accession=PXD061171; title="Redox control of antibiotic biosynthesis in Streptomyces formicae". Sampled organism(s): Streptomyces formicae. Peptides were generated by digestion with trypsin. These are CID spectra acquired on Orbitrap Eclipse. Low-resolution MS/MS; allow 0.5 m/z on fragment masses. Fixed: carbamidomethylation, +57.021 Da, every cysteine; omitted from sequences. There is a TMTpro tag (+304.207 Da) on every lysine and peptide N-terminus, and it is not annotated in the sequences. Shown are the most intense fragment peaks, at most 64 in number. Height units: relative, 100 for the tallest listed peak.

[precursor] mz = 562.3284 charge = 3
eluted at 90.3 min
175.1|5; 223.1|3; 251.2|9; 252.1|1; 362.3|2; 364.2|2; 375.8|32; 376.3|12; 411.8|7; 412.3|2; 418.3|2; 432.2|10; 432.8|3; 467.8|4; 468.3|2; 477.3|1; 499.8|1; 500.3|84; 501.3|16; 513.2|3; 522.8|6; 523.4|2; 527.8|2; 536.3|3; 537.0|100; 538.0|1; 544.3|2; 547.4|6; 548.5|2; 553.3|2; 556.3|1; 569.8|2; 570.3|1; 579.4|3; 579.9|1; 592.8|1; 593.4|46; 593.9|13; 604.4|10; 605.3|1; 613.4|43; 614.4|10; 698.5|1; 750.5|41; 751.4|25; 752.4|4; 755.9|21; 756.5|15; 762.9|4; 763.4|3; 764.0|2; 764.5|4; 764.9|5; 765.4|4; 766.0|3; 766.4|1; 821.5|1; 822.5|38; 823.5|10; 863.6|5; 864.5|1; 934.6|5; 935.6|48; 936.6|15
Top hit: LEGFAIHLPLDR (80%); alternatively LEGFALHLPLDR (15%)
Matched peaks (best match): 175.1 -> y1, 375.8 -> y6++, 432.2 -> y7++, 467.8 -> y8++, 500.3 -> y4, 501.3 -> y4 isotope, 537.0 -> b7++, 547.4 -> b2, 548.5 -> b2 isotope, 569.8 -> y10++, 593.4 -> b8++, 604.4 -> b3, 605.3 -> b3 isotope, 613.4 -> y5, 614.4 -> y5 isotope, 750.5 -> y6, 755.9 -> b11++, 822.5 -> b5, 823.5 -> b5 isotope, 863.6 -> y7, 864.5 -> y7 isotope, 934.6 -> y8, 935.6 -> b6, 936.6 -> b6 isotope